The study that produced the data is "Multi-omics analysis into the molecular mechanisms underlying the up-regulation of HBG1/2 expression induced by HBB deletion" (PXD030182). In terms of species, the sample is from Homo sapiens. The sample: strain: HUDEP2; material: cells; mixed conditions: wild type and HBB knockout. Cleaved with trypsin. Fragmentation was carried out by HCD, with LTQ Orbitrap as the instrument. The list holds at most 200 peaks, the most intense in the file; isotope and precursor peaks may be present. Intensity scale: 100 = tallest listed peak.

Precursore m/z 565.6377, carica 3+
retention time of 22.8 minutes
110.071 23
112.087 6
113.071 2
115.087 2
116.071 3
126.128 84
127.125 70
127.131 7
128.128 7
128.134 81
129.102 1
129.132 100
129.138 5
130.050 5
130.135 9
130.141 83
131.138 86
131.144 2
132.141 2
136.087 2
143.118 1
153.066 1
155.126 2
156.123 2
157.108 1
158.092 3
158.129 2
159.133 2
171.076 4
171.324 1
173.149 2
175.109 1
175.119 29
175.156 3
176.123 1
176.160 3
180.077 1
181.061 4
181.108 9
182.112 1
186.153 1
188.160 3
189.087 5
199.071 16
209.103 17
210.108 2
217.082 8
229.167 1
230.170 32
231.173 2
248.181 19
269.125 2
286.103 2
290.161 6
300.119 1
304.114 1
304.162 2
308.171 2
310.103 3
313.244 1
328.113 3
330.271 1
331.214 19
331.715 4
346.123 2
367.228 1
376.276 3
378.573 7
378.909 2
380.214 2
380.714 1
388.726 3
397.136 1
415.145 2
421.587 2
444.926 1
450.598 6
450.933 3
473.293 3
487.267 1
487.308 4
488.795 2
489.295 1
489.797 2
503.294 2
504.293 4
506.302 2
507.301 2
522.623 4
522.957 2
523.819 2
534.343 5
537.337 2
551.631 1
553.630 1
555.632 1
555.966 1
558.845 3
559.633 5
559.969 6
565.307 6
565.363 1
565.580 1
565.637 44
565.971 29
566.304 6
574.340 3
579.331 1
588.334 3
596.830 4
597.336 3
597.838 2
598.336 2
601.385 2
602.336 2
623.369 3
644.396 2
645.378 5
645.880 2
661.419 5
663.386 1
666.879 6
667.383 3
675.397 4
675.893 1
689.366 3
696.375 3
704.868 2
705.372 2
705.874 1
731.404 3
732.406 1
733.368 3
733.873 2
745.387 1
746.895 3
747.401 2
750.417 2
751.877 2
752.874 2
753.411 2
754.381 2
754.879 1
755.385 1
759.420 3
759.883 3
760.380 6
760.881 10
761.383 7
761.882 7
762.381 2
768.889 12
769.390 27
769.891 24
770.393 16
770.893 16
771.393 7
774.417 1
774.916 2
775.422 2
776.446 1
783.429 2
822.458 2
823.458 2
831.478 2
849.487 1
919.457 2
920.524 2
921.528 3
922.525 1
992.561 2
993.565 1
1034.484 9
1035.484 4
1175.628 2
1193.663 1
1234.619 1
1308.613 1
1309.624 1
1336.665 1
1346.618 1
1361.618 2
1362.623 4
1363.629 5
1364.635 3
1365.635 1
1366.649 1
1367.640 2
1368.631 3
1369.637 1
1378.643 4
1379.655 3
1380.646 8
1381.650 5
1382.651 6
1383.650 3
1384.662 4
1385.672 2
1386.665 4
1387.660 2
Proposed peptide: [Acetyl]-SSESEK[TMT6plex]DK[TMT6plex]ER
Confidence: very strong, 99%
Mods: acetylation on the N-terminus, a TMT 6/10/11-plex tag on K6 and a TMT 6/10/11-plex tag on K8
Elemental formula: C64[13C]8H121N17[15N]2O27
Precursor error: +1.4 ppm
Backbone bonds with an ion: 7 of 9
Protein: Uncharacterized protein C12orf60 (C12orf60, Q5U649)
Stretches of unproven order: S4-K6
Assignments:
* 112.09 = immonium R-NH3
* 126.13 = reporter ion
* 127.13 = reporter ion
* 127.13 = reporter ion
* 128.13 = reporter ion
* 128.13 = reporter ion
* 129.13 = reporter ion
* 129.14 = reporter ion
* 130.14 = reporter ion
* 130.14 = reporter ion
* 131.14 = reporter ion
* 131.14 = reporter ion
* 132.14 = reporter ion 13C
* 157.11 = y1-H2O
* 158.09 = y1-NH3
* 175.12 = y1
* 176.12 = y1 13C
* 189.09 = a2
* 199.07 = b2-H2O
* 217.08 = b2
* 230.17 = intact tag
* 231.17 = intact tag 13C
* 286.10 = int. SES-H2O
* 304.11 = int. SES
* 304.16 = y2
* 328.11 = b3-H2O
* 331.21 = y3²⁺
* 331.72 = y3²⁺ 13C
* 346.12 = b3
* 380.21 = y4-NH3²⁺
* 380.71 = y4-NH3²⁺ 13C
* 388.73 = y4²⁺
* 415.15 = b4-H2O
* 450.60 = y7³⁺
* 450.93 = y7³⁺ 13C
* 522.62 = y9³⁺
* 522.96 = y9³⁺ 13C
* 558.85 = y5-NH3²⁺
* 559.63 = prec-H2O³⁺
* 559.97 = prec-H2O³⁺ 13C
* 565.64 = prec³⁺
* 565.97 = prec³⁺ 13C
* 566.30 = prec³⁺ 13C2
* 574.34 = int. SEK[TMT6plex]
* 602.34 = int. EK[TMT6plex]D
* 623.37 = y6-NH3²⁺
* 644.40 = y3-NH3
* 661.42 = y3
* 666.88 = y7-NH3²⁺
* 667.38 = y7-NH3²⁺ 13C
* 675.40 = y7²⁺
* 675.89 = y7²⁺ 13C
* 689.37 = int. SEK[TMT6plex]D
* 696.38 = b8²⁺
* 731.40 = y8-NH3²⁺
* 759.42 = y4-NH3
* 774.42 = y9-H2O²⁺
* 774.92 = y9-NH3²⁺
* 775.42 = y9-NH3²⁺ 13C
* 776.45 = y4
* 783.43 = y9²⁺
* 919.46 = b6
* 1034.48 = b7
* 1035.48 = b7 13C